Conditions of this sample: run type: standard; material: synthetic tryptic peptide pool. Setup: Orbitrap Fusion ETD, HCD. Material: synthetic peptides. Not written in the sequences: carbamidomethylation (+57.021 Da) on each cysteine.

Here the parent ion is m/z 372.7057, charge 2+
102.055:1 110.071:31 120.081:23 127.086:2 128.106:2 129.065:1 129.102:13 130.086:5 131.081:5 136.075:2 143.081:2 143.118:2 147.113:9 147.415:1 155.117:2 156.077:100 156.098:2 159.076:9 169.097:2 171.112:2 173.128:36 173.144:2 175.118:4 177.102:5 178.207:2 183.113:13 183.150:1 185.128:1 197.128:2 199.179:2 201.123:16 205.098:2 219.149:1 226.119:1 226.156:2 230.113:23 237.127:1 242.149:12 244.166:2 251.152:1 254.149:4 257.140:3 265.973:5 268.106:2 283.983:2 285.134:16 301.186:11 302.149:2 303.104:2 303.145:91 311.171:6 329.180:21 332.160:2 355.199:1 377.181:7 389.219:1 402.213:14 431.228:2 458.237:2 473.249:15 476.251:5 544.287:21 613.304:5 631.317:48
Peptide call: ISAAVFH, secure
Mods: none
Formula: C35H53N9O9
Monoisotopic mass: 743.3966 Da
Mass error: +0.3 ppm
Share of listed intensity explained: 81%
Backbone bonds with an ion: 6 of 6
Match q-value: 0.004
Measured neutral mass: 743.397 Da
Ion assignments: 110.07 [immonium H], 120.08 [immonium F], 131.08 [internal SA-CO], 143.08 [internal AA], 143.12 [internal AV-CO], 156.08 [y1], 159.08 [internal SA], 171.11 [internal AV], 173.13 [a2], 183.11 [b2-H2O], 201.12 [b2], 230.11 [internal SAA], 237.13 [y4^2], 242.15 [internal AAV], 244.17 [a3], 254.15 [b3-H2O], 285.13 [y2-H2O], 303.15 [y2], 329.18 [internal SAAV], 389.22 [internal AAVF], 402.21 [y3], 473.25 [y4], 544.29 [y5], 613.30 [y6-H2O], 631.32 [y6]